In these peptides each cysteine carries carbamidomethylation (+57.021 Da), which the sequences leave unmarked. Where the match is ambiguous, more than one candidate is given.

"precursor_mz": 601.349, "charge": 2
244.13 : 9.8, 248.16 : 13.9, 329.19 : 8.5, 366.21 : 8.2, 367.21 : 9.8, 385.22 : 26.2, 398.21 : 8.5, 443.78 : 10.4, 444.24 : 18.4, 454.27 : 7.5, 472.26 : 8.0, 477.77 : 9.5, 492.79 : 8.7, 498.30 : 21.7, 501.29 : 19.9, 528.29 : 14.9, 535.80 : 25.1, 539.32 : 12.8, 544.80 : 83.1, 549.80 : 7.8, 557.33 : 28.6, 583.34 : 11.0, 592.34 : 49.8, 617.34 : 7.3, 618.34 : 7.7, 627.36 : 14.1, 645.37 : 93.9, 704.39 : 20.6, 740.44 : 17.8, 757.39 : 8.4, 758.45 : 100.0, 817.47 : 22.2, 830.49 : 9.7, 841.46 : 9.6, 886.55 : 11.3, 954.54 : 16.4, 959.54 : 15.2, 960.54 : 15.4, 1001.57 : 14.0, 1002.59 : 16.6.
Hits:
1. LSDKIFIHTK: firm
PTMs: none; Calculated monoisotopic mass: 1200.6867 Da; Bond coverage: 9 of 9; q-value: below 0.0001; Neutral mass: 1200.683 Da; Residues whose order the peaks leave open: none
Fragment assignments: [(758.45, "y6"), (645.37, "y5"), (544.80, "y9^2+"), (592.34, "p-H2O^2+"), (557.33, "b5"), (385.22, "y3"), (535.80, "y9-H2O^2+"), (817.47, "b7"), (498.30, "y4"), (704.39, "b6"), (501.29, "y8^2+"), (444.24, "b4"), (740.44, "y6-H2O"), (954.54, "b8"), (528.29, "b9^2+"), (627.36, "y5-H2O"), (1001.57, "y8"), (248.16, "y2"), (539.32, "b5-H2O"), (886.55, "y7"), (443.78, "y7^2+"), (367.21, "y3-H2O"), (477.77, "b8^2+"), (398.21, "internal-FIH")]

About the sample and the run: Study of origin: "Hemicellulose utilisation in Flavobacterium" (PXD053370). The biological material was derived from Flavobacterium sp. F52. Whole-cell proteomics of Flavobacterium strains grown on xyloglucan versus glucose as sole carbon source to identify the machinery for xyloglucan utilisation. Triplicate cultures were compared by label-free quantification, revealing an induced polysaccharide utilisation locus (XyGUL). Experimental condition: material: whole cells; medium: minimal A medium with glucose. The digesting enzyme was trypsin. Spectra were acquired on Orbitrap Fusion.